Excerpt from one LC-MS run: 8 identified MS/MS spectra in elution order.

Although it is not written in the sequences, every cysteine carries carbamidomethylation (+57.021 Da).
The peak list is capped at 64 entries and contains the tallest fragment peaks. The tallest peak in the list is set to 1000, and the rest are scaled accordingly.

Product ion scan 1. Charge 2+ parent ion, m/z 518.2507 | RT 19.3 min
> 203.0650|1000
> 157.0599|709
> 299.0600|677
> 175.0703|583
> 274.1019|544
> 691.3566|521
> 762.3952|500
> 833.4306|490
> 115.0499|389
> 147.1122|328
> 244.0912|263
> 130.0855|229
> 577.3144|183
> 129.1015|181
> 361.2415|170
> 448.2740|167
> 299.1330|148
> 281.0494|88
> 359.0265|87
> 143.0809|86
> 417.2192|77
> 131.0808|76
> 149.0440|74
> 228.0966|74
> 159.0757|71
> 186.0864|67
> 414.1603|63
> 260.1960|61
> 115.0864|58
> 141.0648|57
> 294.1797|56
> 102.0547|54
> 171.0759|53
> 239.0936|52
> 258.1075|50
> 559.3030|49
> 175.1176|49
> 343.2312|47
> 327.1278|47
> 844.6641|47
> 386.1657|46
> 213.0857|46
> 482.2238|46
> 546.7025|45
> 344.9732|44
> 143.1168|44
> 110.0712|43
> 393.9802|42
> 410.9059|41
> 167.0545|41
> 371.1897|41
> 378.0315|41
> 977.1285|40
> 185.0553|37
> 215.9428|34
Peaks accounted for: 147.1122 is y1+ | 260.1960 is y2+ | 361.2415 is y3+ | 448.2740 is y4+ | 577.3144 is y5+ | 691.3566 is y6+ | 762.3952 is y7+ | 833.4306 is y8+ | 417.2192 is y8++ | 203.0650 is b2+ | 274.1019 is b3+ | 129.1015 is y1-H2O+ | 130.0855 is y1-NH3+ | 343.2312 is y3-H2O+ | 559.3030 is y5-H2O+ | 185.0553 is b2-H2O+ | 327.1278 is b4-H2O+ | 175.0703 is a2+ | 115.0864 is internal-AA-CO | 143.0809 is internal-AA | 186.0864 is internal-AN | 244.0912 is internal-NE | 258.1075 is internal-DAA | 386.1657 is internal-AANE | 102.0547 is imm(E)
Proposed peptide: SDAANESTIK
P(correct): 0.99
Monoisotopic mass: 1034.4880 Da | Measured neutral mass: 1034.487 Da | Order not shown by the fragments: S1-D2

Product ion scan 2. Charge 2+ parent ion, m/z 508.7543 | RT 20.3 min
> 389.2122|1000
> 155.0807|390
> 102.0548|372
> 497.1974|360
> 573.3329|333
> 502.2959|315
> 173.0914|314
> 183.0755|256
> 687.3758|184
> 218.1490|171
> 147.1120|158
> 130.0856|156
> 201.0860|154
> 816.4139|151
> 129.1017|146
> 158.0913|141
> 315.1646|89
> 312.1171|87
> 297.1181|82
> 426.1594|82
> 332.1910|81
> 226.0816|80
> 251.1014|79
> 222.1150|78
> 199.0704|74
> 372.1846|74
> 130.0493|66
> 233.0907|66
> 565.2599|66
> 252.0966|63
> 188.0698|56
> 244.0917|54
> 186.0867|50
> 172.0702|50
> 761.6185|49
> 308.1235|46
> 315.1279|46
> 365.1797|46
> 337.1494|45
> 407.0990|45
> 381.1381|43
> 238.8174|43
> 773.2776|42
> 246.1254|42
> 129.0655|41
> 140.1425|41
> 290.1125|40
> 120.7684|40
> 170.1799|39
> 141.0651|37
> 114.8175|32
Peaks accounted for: 147.1120 is y1+ | 218.1490 is y2+ | 332.1910 is y3+ | 389.2122 is y4+ | 502.2959 is y5+ | 573.3329 is y6+ | 687.3758 is y7+ | 816.4139 is y8+ | 201.0860 is b2+ | 129.1017 is y1-H2O+ | 130.0856 is y1-NH3+ | 315.1646 is y3-NH3+ | 372.1846 is y4-NH3+ | 183.0755 is b2-H2O+ | 312.1171 is b3-H2O+ | 426.1594 is b4-H2O+ | 497.1974 is b5-H2O+ | 102.0548 is a1+ | 173.0914 is a2+ | 158.0913 is internal-NA-CO | 172.0702 is internal-GN | 186.0867 is internal-NA | 226.0816 is internal-EN-H2O | 244.0917 is internal-EN | 297.1181 is internal-AEN-H2O | 315.1279 is internal-AEN
Proposed peptide: EAENAIGNAK
P(correct): 0.99
Monoisotopic mass: 1015.4934 Da | Measured neutral mass: 1015.494 Da | Order not shown by the fragments: E1-A2

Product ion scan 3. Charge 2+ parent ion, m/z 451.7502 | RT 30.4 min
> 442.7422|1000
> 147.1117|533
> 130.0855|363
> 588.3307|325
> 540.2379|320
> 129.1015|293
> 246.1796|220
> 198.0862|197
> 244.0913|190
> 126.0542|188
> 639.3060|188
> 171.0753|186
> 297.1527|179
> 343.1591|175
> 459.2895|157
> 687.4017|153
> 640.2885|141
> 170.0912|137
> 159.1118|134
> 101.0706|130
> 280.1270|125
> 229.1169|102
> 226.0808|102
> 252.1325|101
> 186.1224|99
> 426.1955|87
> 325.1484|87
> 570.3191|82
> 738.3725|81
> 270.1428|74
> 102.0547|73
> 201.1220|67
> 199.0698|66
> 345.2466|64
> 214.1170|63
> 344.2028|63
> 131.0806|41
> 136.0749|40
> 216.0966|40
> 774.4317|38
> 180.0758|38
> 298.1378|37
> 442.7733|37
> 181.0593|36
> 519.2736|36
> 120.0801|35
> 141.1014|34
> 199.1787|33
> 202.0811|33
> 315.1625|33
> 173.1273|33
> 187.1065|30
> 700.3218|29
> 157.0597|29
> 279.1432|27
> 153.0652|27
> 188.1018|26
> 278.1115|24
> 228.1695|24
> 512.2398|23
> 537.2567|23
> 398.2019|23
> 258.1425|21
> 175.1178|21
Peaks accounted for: 147.1117 is y1+ | 246.1796 is y2+ | 345.2466 is y3+ | 459.2895 is y4+ | 588.3307 is y5+ | 687.4017 is y6+ | 344.2028 is y6++ | 774.4317 is y7+ | 216.0966 is b2+ | 315.1625 is b3+ | 129.1015 is y1-H2O+ | 130.0855 is y1-NH3+ | 228.1695 is y2-H2O+ | 570.3191 is y5-H2O+ | 198.0862 is b2-H2O+ | 199.0698 is b2-NH3+ | 297.1527 is b3-H2O+ | 298.1378 is b3-NH3+ | 426.1955 is b4-H2O+ | 540.2379 is b5-H2O+ | 639.3060 is b6-H2O+ | 640.2885 is b6-NH3+ | 738.3725 is b7-H2O+ | 101.0706 is a1+ | 188.1018 is a2+ | 442.7422 is prec-H2O++ | 159.1118 is internal-SV-CO | 186.1224 is internal-NV-CO | 187.1065 is internal-SV | 201.1220 is internal-VE-CO | 214.1170 is internal-NV | 226.0808 is internal-EN-H2O | 229.1169 is internal-VE | 244.0913 is internal-EN | 325.1484 is internal-VEN-H2O | 343.1591 is internal-VEN | 102.0547 is imm(E)
Proposed peptide: QSVENVVK
P(correct): 0.99
Monoisotopic mass: 901.4869 Da | Measured neutral mass: 901.486 Da | Order not shown by the fragments: none

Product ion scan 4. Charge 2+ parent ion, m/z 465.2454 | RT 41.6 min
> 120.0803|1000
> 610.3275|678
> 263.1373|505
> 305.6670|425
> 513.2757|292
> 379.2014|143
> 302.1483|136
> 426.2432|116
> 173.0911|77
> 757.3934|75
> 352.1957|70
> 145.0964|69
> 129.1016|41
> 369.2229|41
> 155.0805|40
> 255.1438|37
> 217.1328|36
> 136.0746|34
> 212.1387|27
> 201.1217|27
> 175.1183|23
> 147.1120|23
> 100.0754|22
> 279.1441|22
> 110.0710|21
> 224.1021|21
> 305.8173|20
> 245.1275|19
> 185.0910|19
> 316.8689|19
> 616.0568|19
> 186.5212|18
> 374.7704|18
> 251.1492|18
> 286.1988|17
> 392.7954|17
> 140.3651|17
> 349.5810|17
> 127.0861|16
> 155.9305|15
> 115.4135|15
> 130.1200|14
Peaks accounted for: 175.1183 is y1+ | 369.2229 is y3+ | 426.2432 is y4+ | 513.2757 is y5+ | 610.3275 is y6+ | 305.6670 is y6++ | 757.3934 is y7+ | 379.2014 is y7++ | 173.0911 is b2+ | 255.1438 is y2-NH3+ | 352.1957 is y3-NH3+ | 155.0805 is b2-H2O+ | 302.1483 is b3-H2O+ | 145.0964 is a2+ | 185.0910 is internal-PS | 217.1328 is internal-FP-CO | 245.1275 is internal-FP | 120.0803 is imm(F)
Proposed peptide: ATFPSGPPR
P(correct): 0.99
Monoisotopic mass: 928.4767 Da | Measured neutral mass: 928.476 Da | Order not shown by the fragments: A1-T2

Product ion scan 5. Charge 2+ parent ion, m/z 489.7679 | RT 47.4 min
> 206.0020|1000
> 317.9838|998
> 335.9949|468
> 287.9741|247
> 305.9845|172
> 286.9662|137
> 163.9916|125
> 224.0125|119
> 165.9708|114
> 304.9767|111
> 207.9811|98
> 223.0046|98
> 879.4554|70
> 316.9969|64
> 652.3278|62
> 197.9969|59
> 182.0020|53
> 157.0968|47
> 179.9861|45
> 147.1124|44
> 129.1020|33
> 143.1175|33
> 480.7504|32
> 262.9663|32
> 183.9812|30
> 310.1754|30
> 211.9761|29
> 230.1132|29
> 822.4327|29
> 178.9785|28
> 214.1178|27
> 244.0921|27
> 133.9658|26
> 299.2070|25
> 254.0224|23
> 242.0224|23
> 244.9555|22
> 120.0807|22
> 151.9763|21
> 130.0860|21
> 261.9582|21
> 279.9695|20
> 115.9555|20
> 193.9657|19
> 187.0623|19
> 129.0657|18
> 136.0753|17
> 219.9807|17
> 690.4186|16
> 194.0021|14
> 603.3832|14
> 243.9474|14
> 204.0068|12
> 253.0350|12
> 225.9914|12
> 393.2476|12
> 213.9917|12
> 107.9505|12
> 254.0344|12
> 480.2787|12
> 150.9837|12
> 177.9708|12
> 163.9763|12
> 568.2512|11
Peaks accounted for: 147.1124 is y1+ | 310.1754 is y2+ | 480.2787 is y4+ | 652.3278 is y6+ | 822.4327 is y8+ | 879.4554 is y9+ | 157.0968 is b2+ | 214.1178 is b3+ | 130.0860 is y1-NH3+ | 129.1020 is a2+ | 136.0753 is imm(Y)
Proposed peptide: VGGIGDAVYK
P(correct): 0.90
Monoisotopic mass: 977.5182 Da | Measured neutral mass: 977.521 Da | Order not shown by the fragments: G5-D6, A7-V8

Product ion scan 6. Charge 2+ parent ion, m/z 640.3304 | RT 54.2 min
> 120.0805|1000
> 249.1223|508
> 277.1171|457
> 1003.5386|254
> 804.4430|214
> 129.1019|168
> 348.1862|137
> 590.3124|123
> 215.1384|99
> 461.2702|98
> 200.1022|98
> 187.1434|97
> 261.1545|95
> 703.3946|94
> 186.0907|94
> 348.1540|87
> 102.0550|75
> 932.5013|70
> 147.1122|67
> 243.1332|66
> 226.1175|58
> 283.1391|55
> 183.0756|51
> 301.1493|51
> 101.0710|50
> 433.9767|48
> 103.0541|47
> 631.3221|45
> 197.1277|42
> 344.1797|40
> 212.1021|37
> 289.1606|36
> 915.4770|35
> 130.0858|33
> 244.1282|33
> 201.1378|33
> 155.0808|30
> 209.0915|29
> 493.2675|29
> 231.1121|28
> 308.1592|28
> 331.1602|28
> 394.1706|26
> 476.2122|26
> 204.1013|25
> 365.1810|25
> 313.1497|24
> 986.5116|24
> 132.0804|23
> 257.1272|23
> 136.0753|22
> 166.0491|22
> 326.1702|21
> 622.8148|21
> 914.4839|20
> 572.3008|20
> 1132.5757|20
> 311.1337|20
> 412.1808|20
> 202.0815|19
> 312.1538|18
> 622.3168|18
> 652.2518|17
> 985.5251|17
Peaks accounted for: 147.1122 is y1+ | 261.1545 is y2+ | 348.1862 is y3+ | 461.2702 is y4+ | 590.3124 is y5+ | 703.3946 is y6+ | 804.4430 is y7+ | 932.5013 is y8+ | 1003.5386 is y9+ | 1132.5757 is y10+ | 277.1171 is b2+ | 348.1540 is b3+ | 476.2122 is b4+ | 129.1019 is y1-H2O+ | 130.0858 is y1-NH3+ | 244.1282 is y2-NH3+ | 331.1602 is y3-NH3+ | 572.3008 is y5-H2O+ | 914.4839 is y8-H2O+ | 915.4770 is y8-NH3+ | 985.5251 is y9-H2O+ | 986.5116 is y9-NH3+ | 493.2675 is y9-H2O++ | 249.1223 is a2+ | 631.3221 is prec-H2O++ | 187.1434 is internal-TI-CO | 197.1277 is internal-TI-H2O | 200.1022 is internal-AQ | 202.0815 is internal-SN | 215.1384 is internal-TI | 243.1332 is internal-IE | 283.1391 is internal-AQT-H2O | 301.1493 is internal-AQT | 326.1702 is internal-TIE-H2O | 344.1797 is internal-TIE | 101.0710 is imm(Q) | 102.0550 is imm(E) | 120.0805 is imm(F)
Proposed peptide: FEAQTIELSNK
P(correct): 0.99
Monoisotopic mass: 1278.6456 Da | Measured neutral mass: 1278.646 Da | Order not shown by the fragments: none

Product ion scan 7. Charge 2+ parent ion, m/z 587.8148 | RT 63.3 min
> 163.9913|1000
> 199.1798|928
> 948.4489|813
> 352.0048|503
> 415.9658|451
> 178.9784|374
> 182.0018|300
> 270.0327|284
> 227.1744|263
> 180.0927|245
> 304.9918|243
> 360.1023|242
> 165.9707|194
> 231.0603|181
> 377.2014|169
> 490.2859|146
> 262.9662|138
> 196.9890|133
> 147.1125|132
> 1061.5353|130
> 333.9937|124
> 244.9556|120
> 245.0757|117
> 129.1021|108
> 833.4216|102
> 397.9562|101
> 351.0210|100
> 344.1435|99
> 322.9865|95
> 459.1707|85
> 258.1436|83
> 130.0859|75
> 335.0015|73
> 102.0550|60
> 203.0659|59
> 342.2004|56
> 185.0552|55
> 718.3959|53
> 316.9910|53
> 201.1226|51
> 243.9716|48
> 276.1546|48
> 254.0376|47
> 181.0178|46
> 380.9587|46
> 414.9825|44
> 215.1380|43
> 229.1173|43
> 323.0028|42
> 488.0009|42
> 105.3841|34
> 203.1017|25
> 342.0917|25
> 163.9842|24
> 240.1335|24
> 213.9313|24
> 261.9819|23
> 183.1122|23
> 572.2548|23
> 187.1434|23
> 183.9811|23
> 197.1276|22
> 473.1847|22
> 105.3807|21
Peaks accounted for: 147.1125 is y1+ | 276.1546 is y2+ | 377.2014 is y3+ | 490.2859 is y4+ | 718.3959 is y6+ | 833.4216 is y7+ | 948.4489 is y8+ | 1061.5353 is y9+ | 227.1744 is b2+ | 342.2004 is b3+ | 129.1021 is y1-H2O+ | 130.0859 is y1-NH3+ | 258.1436 is y2-H2O+ | 199.1798 is a2+ | 342.0917 is internal-DDE-H2O | 344.1435 is internal-LDD | 360.1023 is internal-DDE | 459.1707 is internal-DDEV | 473.1847 is internal-LDDE | 102.0550 is imm(E)
Proposed peptide: LLDDEVLTEK
P(correct): 0.99
Monoisotopic mass: 1173.6129 Da | Measured neutral mass: 1173.615 Da | Order not shown by the fragments: E5-V6

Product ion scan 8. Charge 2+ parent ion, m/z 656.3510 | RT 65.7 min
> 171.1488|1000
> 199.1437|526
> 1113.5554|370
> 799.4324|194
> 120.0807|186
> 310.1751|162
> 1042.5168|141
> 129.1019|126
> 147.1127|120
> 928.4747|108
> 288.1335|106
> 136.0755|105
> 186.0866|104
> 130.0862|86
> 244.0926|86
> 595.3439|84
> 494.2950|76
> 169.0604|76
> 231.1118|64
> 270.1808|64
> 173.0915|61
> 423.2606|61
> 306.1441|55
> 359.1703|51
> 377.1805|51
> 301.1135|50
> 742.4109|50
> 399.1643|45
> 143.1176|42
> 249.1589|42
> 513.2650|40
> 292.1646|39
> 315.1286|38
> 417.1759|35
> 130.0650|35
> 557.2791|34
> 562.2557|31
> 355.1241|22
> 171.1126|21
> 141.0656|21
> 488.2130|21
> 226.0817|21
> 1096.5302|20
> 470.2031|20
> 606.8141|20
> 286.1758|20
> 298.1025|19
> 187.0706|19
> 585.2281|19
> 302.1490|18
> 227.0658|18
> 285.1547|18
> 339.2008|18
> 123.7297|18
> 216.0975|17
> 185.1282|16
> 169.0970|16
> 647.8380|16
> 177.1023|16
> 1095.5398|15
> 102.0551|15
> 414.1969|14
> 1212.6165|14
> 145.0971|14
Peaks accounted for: 147.1127 is y1+ | 310.1751 is y2+ | 423.2606 is y3+ | 494.2950 is y4+ | 595.3439 is y5+ | 742.4109 is y6+ | 799.4324 is y7+ | 928.4747 is y8+ | 1042.5168 is y9+ | 1113.5554 is y10+ | 557.2791 is y10++ | 1212.6165 is y11+ | 606.8141 is y11++ | 199.1437 is b2+ | 270.1808 is b3+ | 513.2650 is b5+ | 129.1019 is y1-H2O+ | 130.0862 is y1-NH3+ | 292.1646 is y2-H2O+ | 1095.5398 is y10-H2O+ | 1096.5302 is y10-NH3+ | 171.1488 is a2+ | 647.8380 is prec-NH3++ | 143.1176 is internal-VA-CO | 145.0971 is internal-TA-CO | 169.0604 is internal-EG-H2O | 171.1126 is internal-VA | 173.0915 is internal-TA | 185.1282 is internal-AL | 186.0866 is internal-AN | 187.0706 is internal-EG | 216.0975 is internal-NE-CO | 226.0817 is internal-NE-H2O | 244.0926 is internal-NE | 285.1547 is internal-VAN | 286.1758 is internal-TAL | 288.1335 is internal-GFT-H2O | 301.1135 is internal-NEG | 306.1441 is internal-GFT | 315.1286 is internal-ANE | 377.1805 is internal-GFTA | 414.1969 is internal-VANE | 102.0551 is imm(E) | 120.0807 is imm(F) | 136.0755 is imm(Y)
Proposed peptide: VVANEGFTALYK
P(correct): 0.99
Monoisotopic mass: 1310.6871 Da | Measured neutral mass: 1310.687 Da | Order not shown by the fragments: none

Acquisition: The sample was sourced from Brugia malayi. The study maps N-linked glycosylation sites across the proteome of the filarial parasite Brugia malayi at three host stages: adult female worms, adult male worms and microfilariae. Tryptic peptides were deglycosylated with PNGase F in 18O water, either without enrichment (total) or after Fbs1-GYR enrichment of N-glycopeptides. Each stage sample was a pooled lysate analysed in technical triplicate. The sample: material: whole worms; time: adult female; treatment: PNGase F deglycosylation in 18O water; extract: total tryptic peptides (no enrichment). The enzyme used for digestion was trypsin. Spectra were acquired by HCD fragmentation; the instrument was Q Exactive.